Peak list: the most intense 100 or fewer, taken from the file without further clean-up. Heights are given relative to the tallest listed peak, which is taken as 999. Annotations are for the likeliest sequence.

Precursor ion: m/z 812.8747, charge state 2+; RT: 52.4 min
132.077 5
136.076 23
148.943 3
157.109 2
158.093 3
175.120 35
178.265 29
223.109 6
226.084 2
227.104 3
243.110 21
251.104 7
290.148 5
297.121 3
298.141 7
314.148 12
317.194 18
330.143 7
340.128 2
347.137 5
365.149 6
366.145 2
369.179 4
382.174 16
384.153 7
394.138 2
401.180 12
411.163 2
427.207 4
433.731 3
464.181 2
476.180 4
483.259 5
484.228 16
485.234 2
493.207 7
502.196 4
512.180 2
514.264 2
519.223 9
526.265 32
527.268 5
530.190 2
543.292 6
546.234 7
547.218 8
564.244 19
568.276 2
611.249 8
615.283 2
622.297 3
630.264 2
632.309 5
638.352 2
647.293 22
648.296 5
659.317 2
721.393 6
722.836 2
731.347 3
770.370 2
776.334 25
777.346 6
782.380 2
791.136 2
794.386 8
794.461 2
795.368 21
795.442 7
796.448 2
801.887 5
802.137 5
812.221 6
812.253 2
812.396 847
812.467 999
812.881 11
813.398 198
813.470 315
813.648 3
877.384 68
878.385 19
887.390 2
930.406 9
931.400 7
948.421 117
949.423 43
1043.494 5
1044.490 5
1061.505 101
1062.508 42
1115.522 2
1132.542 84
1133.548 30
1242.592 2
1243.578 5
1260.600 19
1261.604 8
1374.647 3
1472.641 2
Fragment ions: 175.12 y1 +R; 290.15 y2 +D; 427.21 y3 +H; 484.23 y4 +G; 647.29 y5 +Y; 776.33 y6 +E; 877.38 y7 +T; 948.42 y8 +A; 1061.51 y9 +L; 1132.54 y10 +A; 1260.60 y11 +Q; 1374.65 y12 +N; 731.35 y13^2 +S; 251.10 b2 +YS; 365.15 b3 +N; 493.21 b4 +Q; 564.24 b5 +A; 157.11 y1-18; 158.09 y1-17; 630.26 y5-17; 930.41 y8-18; 1043.49 y9-18; 1115.52 y10-17; 1242.59 y11-18; 1243.58 y11-17; 622.30 y11-17^2; 722.84 y13-17^2; 347.14 b3-18; 476.18 b4-17; 546.23 b5-18; 547.22 b5-17; 659.32 b6-18; 223.11 a2; 243.11 internal-NQ; 314.15 internal-NQA; 330.14 internal-SNQ; 401.18 internal-SNQA; 136.08 imm. Y; 485.23 y4 iso1; 648.30 y5 iso1; 878.39 y7 iso1; 949.42 y8 iso1; 1044.49 y9-18 iso1; 1062.51 y9 iso1; 1133.55 y10 iso1; 1261.60 y11 iso1
Rank 1: YSNQALATEYGHDR 0.99
Mods: none | Explained intensity: 24% | Backbone bonds with an ion: 13 of 13 | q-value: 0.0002 | Protein match: Hypothetical conserved protein (RHE_CH03636, Q2K445) | Residues: 161-174 | Order not shown by the fragments: none

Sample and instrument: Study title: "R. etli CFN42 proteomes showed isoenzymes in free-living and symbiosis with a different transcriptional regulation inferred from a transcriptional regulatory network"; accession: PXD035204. The sample derives from Rhizobium etli CFN 42. Sample details: strain: CFN42; material: bacteroids from root nodules; setting: symbiosis with Phaseolus vulgaris; time: 18 days post-inoculation. Digestion: trypsin. Which instrument and fragmentation? LTQ and HCD.